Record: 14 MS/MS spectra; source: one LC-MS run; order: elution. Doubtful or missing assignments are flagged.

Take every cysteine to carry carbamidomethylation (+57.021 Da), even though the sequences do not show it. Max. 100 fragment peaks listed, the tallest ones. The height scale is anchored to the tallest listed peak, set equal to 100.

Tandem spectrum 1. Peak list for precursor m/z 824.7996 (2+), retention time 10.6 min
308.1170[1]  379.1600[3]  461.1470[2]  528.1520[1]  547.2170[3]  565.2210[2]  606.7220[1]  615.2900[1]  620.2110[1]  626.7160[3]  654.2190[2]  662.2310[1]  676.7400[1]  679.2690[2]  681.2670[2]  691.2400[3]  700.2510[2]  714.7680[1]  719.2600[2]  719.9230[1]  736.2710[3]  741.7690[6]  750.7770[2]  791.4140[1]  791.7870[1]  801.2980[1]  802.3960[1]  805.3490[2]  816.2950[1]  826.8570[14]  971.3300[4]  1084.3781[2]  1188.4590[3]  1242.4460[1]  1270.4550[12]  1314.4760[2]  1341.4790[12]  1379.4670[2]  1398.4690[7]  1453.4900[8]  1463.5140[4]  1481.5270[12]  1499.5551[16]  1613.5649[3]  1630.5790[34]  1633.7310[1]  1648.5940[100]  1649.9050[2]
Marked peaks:
379.1600  y4
461.1470  b4
547.2170  y6-H2O
565.2210  y6
626.7160  b12-H2O++
662.2310  b13-H2O++
679.2690  y7
691.2400  b14-NH3++
741.7690  b15-NH3++
816.2950  parent-NH3++
1084.3781  b10
1188.4590  y12
1242.4460  a12
1270.4550  b12
1341.4790  b13
1481.5270  b15-H2O
1499.5551  b15
1648.5940  parent
Assignment: EDTDGEHGENGEAGTM
Posterior probability: 85%
Could also be: -
Theoretical neutral mass: 1647.5955 Da

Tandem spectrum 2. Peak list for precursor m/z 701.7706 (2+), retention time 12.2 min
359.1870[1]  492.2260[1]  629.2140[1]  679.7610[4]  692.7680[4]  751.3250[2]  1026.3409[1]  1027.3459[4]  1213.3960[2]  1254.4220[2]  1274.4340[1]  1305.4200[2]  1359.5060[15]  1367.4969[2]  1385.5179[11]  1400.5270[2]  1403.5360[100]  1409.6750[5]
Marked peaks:
359.1870  y3-H2O
492.2260  y4
692.7680  parent-H2O++
751.3250  y6
1026.3409  b8
Assignment: LVEEQQMDETK + an iron(III) ion in place of three protons (+52.911 Da) (site open)
Posterior probability: 40%
Could also be: -

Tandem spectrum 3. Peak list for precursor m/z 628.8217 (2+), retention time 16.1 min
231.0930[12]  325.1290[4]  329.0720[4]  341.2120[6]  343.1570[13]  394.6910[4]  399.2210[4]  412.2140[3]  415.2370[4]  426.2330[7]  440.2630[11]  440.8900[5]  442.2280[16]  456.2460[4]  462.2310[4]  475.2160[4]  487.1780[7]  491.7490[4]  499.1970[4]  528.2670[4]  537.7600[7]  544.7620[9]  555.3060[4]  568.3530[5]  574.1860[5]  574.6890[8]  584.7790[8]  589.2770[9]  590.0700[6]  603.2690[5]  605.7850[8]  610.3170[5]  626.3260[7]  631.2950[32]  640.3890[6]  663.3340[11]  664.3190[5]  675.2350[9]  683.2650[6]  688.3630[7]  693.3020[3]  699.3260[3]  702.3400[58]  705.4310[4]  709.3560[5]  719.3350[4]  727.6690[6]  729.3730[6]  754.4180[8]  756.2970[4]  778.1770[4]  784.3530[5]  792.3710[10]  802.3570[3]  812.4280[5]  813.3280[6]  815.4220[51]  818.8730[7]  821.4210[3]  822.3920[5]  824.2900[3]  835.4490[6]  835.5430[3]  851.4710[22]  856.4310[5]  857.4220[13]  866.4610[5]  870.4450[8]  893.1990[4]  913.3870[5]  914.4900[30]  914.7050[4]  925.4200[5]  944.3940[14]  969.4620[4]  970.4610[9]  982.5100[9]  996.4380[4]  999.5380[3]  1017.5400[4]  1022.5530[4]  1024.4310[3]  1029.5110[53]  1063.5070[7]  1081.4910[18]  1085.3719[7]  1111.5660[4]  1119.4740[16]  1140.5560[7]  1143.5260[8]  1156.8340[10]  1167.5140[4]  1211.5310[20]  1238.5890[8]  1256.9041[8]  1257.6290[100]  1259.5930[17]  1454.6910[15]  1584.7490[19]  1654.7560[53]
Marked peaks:
343.1570  b3
399.2210  int DVIA
442.2280  b4
555.3060  b5
631.2950  y5
702.3400  y6
815.4220  y7
856.4310  b8
914.4900  y8
1029.5110  y9
1140.5560  y10-NH3
Assignment: VQDVIATEPER
Posterior probability: 99%
Could also be: -
Theoretical neutral mass: 1255.6408 Da

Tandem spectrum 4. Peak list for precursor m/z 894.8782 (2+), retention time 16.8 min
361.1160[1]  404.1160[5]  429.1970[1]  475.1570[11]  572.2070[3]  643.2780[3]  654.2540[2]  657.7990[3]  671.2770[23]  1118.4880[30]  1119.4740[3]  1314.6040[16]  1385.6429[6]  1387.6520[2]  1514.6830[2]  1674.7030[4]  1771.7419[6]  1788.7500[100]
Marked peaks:
361.1160  int CEA
404.1160  b3
475.1570  b4
572.2070  b5
643.2780  a6
654.2540  b6-NH3
657.7990  y11++
671.2770  b6
1118.4880  y9
1314.6040  y11
1385.6429  y12
1514.6830  y13
1674.7030  y14
1788.7500  parent
Assignment: NCEAPVPCQDESLNR
Posterior probability: 90%
Could also be: -
Theoretical neutral mass: 1787.7567 Da

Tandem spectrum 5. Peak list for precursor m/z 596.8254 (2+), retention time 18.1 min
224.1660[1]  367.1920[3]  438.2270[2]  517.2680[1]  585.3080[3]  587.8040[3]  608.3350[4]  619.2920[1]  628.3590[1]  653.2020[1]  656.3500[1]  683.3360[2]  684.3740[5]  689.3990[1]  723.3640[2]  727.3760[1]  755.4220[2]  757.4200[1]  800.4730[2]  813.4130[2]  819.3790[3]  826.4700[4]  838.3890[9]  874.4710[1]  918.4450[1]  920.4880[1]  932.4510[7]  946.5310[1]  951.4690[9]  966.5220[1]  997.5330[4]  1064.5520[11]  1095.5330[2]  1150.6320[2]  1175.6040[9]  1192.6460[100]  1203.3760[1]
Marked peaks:
367.1920  y3
438.2270  y4
585.3080  b5
608.3350  y6
628.3590  a6
656.3500  b6
723.3640  y7
755.4220  b7
826.4700  b8
838.3890  y8
951.4690  y9
1064.5520  y10
1192.6460  parent
Assignment: KLIDDAVAYGK
Posterior probability: 99%
Could also be: -
Theoretical neutral mass: 1191.6499 Da

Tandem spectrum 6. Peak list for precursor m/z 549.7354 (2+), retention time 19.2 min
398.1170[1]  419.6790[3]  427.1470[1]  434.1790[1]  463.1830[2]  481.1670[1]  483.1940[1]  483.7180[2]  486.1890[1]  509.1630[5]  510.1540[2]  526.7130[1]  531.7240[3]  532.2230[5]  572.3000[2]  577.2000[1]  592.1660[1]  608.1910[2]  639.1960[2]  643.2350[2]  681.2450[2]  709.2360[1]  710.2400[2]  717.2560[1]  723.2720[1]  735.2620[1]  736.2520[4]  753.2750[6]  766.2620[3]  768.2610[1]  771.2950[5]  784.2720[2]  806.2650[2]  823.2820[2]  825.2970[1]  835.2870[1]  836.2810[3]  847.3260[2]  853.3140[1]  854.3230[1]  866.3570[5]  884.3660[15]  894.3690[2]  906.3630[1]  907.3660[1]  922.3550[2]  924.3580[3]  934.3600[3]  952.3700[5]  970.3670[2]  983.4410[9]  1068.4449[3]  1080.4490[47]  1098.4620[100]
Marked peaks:
434.1790  y8-NH3++
483.7180  y9-NH3++
643.2350  y6
681.2450  a6
709.2360  b6
753.2750  y7-H2O
766.2620  b7
771.2950  y7
835.2870  b8-H2O
836.2810  b8-NH3
866.3570  y8-H2O
884.3660  y8
934.3600  b9-H2O
952.3700  b9
983.4410  y9
Assignment: DVLQEAGSVK + an iron(III) ion in place of three protons (+52.911 Da) (site open)
Posterior probability: 90%
Could also be: -

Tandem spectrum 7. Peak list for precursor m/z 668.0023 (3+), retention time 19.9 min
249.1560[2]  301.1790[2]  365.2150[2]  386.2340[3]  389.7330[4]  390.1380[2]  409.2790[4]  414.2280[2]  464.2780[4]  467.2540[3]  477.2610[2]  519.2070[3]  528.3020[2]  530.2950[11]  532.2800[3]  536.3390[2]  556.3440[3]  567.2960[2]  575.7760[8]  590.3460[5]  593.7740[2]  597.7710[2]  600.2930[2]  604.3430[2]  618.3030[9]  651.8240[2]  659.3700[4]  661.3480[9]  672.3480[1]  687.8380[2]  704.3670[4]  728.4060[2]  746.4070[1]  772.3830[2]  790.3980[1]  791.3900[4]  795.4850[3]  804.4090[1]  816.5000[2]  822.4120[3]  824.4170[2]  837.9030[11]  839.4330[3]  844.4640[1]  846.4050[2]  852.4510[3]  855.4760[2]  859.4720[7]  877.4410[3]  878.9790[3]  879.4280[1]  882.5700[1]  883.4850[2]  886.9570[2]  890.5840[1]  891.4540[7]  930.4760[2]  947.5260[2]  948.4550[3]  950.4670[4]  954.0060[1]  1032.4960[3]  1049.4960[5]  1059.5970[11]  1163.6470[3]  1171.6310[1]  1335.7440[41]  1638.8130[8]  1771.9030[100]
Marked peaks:
365.2150  int PPGL
386.2340  y3-NH3
575.7760  y10++
661.3480  y5
772.3830  y6-H2O
790.3980  y6
852.4510  b9
877.4410  y17-H2O++
891.4540  y7
948.4550  y8
1032.4960  y9-NH3
1049.4960  y9
1771.9030  y17
Assignment: MVPPGLVASTTGTEEEQKK
Posterior probability: 85%
Could also be: -
Theoretical neutral mass: 2001.0089 Da

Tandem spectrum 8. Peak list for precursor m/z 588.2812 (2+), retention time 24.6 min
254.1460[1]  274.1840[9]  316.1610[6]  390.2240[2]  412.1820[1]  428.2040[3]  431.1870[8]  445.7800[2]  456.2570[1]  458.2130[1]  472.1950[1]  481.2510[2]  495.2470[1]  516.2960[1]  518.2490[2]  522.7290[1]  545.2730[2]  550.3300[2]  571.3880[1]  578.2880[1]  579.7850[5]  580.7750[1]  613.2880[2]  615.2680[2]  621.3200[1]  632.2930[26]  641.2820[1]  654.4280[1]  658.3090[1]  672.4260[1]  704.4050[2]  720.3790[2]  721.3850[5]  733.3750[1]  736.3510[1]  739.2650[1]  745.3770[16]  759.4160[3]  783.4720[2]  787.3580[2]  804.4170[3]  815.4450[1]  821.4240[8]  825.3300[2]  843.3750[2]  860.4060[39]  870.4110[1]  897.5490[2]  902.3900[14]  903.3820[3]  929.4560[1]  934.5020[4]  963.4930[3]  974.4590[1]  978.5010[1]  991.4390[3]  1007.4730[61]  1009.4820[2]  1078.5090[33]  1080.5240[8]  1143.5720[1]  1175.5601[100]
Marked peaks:
274.1840  y2
316.1610  b3
431.1870  b4
518.2490  y4
615.2680  y5-NH3
632.2930  y5
641.2820  b6-NH3
658.3090  b6
745.3770  y6
787.3580  b7
843.3750  y7-NH3
860.4060  y7
902.3900  b8
1007.4730  y8
1078.5090  y9
1175.5601  parent
Assignment: PAFDINEDVR
Posterior probability: 99%
Could also be: -
Theoretical neutral mass: 1174.5619 Da

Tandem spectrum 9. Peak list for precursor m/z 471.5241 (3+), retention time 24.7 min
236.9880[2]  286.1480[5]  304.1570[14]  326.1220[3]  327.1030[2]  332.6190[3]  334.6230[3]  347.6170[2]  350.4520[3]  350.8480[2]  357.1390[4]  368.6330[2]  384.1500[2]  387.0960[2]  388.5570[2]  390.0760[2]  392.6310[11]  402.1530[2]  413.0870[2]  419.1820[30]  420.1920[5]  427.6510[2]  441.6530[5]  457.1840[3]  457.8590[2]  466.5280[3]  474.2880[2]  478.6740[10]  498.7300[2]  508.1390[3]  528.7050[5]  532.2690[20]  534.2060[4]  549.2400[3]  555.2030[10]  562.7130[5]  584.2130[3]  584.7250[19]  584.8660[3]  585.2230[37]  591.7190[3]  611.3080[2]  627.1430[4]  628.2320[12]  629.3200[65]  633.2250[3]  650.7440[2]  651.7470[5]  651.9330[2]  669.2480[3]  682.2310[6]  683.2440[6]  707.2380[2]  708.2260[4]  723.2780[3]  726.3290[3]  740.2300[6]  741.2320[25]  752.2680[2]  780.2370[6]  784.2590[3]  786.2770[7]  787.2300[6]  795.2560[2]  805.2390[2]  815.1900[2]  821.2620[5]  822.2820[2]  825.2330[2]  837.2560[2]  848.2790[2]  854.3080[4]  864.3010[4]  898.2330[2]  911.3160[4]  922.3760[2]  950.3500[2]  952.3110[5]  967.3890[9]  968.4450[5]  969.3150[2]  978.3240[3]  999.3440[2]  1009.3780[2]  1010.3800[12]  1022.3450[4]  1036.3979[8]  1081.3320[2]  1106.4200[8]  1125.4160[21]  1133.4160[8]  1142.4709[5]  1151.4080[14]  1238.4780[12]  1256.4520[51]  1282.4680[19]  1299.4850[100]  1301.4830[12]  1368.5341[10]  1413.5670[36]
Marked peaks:
286.1480  y2-H2O
304.1570  y2
419.1820  y3
427.6510  y7++
532.2690  y4
584.7250  y10++
611.3080  y5-H2O
629.3200  y5
780.2370  y6-NH3
784.2590  b7
837.2560  y7-NH3
1036.3979  y9-H2O
1151.4080  y10-NH3
1238.4780  b11
1282.4680  y11-NH3
1299.4850  y11
Assignment: IMNVTGDPIDER plus an iron(III) ion in place of three protons (+52.911 Da), site not determined
Posterior probability: 90%
Could also be: -

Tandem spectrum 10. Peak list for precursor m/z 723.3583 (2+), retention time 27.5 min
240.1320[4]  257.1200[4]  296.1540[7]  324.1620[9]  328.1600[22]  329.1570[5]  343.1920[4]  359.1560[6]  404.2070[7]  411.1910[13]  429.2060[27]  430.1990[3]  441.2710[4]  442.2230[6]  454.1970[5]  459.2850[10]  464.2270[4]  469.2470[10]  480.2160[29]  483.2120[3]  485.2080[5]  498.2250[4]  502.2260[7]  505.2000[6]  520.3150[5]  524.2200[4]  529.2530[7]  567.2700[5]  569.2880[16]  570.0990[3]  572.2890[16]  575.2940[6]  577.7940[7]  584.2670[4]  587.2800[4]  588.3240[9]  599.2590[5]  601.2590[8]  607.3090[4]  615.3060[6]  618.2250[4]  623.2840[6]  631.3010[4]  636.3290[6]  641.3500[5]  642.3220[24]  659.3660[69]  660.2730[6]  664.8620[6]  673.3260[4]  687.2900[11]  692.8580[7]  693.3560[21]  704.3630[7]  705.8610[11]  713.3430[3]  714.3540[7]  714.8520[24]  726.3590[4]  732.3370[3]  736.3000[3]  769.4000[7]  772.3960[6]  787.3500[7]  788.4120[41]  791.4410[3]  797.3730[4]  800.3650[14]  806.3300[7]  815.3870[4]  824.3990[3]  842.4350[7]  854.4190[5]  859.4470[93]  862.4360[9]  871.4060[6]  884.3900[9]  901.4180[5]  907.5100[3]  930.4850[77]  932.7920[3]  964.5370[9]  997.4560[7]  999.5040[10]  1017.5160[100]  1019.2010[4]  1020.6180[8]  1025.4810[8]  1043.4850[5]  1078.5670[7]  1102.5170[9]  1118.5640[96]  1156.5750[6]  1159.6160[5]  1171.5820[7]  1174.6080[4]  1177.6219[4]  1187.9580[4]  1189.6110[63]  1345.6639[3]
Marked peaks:
257.1200  b3
328.1600  b4
359.1560  int SAAE
411.1910  b5-H2O
429.2060  b5
459.2850  y4
498.2250  b6-H2O
587.2800  b7
588.3240  y5
636.3290  y13-NH3++
641.3500  y6-H2O
659.3660  y6
714.3540  parent-H2O++
714.8520  parent-NH3++
787.3500  b9
788.4120  y7
842.4350  y8-NH3
859.4470  y8
930.4850  y9
999.5040  y10-H2O
1017.5160  y10
1118.5640  y11
1171.5820  y12-H2O
1189.6110  y12
1345.6639  y14
Assignment: [Carbamyl]-GGVATSAAEAEQIAK
Posterior probability: 85%
Could also be: -
Theoretical neutral mass: 1444.7158 Da

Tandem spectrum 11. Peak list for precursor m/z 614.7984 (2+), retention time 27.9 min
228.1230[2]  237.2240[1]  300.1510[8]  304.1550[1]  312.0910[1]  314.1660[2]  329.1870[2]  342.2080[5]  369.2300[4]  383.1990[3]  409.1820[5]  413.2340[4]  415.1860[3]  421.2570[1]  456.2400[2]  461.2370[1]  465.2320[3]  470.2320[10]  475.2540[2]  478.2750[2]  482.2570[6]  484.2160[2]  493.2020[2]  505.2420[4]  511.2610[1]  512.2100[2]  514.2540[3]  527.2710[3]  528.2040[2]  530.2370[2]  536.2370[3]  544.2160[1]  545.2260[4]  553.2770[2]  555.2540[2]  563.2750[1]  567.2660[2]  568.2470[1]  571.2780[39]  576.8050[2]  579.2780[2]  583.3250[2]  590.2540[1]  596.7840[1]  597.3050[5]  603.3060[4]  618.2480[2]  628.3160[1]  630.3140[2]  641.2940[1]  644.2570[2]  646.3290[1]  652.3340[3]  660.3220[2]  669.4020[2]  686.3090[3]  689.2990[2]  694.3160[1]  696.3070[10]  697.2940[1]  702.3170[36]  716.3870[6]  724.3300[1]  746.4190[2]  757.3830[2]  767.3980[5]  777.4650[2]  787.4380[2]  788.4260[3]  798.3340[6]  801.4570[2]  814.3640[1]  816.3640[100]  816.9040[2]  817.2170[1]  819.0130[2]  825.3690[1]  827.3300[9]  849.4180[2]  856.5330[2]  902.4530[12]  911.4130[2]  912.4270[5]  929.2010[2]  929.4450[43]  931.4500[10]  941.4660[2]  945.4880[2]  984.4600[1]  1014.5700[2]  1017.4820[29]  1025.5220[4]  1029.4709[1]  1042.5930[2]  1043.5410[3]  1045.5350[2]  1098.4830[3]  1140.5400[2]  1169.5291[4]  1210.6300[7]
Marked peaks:
300.1510  b3
383.1990  y4
413.2340  b4
456.2400  int DIIN
465.2320  y9++
470.2320  y5
527.2710  b5
553.2770  y6-H2O
571.2780  y6
579.2780  y11++
641.2940  b6-NH3
702.3170  y7
798.3340  y8-H2O
816.3640  y8
912.4270  y9-NH3
929.4450  y9
984.4600  b10-H2O
1140.5400  y11-NH3
Assignment: ADIINMTSVGAH
Posterior probability: 99%
Could also be: -
Theoretical neutral mass: 1227.5918 Da

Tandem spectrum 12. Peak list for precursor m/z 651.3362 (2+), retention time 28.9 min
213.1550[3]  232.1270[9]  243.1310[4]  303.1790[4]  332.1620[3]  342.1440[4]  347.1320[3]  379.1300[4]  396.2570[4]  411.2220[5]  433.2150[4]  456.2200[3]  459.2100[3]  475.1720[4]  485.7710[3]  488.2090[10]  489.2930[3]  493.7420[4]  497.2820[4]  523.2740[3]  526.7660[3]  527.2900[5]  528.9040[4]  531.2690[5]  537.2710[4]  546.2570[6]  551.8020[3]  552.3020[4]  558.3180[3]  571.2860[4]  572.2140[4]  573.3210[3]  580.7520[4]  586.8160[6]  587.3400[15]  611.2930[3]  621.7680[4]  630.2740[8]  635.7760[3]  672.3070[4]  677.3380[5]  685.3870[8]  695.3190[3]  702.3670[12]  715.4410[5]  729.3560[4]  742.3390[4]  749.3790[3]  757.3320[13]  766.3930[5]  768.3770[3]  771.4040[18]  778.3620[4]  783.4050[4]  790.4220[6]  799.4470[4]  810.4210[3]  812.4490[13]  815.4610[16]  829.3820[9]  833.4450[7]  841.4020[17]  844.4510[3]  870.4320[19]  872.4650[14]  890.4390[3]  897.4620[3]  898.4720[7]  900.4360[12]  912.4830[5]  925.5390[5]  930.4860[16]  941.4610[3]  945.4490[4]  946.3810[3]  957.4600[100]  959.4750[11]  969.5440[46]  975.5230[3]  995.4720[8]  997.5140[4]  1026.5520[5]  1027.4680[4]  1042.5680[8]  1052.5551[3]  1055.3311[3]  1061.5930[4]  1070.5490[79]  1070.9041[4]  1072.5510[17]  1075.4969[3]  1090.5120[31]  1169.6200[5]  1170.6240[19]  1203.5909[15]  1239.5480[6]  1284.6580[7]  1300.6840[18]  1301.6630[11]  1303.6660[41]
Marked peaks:
232.1270  y2
526.7660  b10-H2O++
531.2690  y5
771.4040  b7
900.4360  b8
957.4600  b9
1052.5551  b10-H2O
1070.5490  b10
1169.6200  b11
1301.6630  parent
Assignment: SIKPMDVEGIVN
Posterior probability: 25%
Could also be: -

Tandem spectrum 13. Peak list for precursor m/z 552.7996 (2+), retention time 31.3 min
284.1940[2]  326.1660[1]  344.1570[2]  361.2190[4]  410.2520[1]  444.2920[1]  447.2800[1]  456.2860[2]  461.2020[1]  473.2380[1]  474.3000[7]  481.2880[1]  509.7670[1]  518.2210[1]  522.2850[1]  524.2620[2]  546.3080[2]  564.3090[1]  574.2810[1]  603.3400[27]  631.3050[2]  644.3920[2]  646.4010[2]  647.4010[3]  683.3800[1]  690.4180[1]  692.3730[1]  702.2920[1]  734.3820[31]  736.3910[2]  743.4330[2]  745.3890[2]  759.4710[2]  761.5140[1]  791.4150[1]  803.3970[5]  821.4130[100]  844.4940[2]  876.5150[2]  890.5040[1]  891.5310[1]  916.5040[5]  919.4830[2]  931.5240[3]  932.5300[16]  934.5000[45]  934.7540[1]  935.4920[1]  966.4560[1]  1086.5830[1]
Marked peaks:
284.1940  b3
361.2190  y3
456.2860  y4-H2O
461.2020  int LSME
473.2380  int MEIV
474.3000  y4
603.3400  y5
631.3050  b6
734.3820  y6
803.3970  y7-H2O
821.4130  y7
934.5000  y8
Assignment: GILSMEIVSR
Posterior probability: 99%
Could also be: -
Theoretical neutral mass: 1103.6009 Da

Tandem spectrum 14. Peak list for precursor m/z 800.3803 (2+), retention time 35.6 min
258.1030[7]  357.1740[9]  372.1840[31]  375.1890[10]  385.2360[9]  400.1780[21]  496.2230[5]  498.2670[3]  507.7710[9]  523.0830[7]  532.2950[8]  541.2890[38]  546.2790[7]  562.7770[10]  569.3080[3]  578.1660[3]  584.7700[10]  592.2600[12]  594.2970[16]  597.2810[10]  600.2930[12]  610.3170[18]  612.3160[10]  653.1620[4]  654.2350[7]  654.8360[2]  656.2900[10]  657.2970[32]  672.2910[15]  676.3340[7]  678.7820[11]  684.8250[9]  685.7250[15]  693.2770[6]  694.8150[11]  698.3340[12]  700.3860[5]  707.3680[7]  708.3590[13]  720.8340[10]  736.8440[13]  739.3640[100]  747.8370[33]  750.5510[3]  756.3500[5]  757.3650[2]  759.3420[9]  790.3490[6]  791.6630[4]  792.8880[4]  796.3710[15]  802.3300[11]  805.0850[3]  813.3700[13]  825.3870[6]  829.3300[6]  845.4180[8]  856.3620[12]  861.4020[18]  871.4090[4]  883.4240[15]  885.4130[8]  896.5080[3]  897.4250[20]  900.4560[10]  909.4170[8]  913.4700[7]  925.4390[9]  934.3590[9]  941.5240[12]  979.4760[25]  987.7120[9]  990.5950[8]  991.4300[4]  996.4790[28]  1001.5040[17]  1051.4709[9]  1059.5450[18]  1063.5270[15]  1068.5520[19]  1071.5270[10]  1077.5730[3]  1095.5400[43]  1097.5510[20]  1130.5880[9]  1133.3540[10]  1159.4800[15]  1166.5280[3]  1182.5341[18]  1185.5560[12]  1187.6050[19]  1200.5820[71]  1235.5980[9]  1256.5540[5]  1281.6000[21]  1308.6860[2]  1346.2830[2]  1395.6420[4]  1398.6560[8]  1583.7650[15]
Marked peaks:
357.1740  int EQV
372.1840  a4
400.1780  b4
546.2790  y5
610.3170  b6
739.3640  b7
861.4020  y7
925.4390  b8
1182.5341  b10
1200.5820  y10
1281.6000  b11
1395.6420  b12
Assignment: ADNVPIEWEQVNVS
Posterior probability: 99%
Could also be: -
Theoretical neutral mass: 1598.7577 Da

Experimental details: This sample is of Periconia digitata origin. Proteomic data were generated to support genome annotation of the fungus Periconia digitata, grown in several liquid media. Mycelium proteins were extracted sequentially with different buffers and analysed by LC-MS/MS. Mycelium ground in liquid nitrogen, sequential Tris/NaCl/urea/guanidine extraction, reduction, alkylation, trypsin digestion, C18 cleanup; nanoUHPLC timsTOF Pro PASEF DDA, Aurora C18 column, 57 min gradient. Conditions of this sample: strain: Y3 (CNCM I-4278); material: mycelium. Enzymatic digestion was performed using trypsin. The mass spectrometer used for acquisition was timsTOF Pro.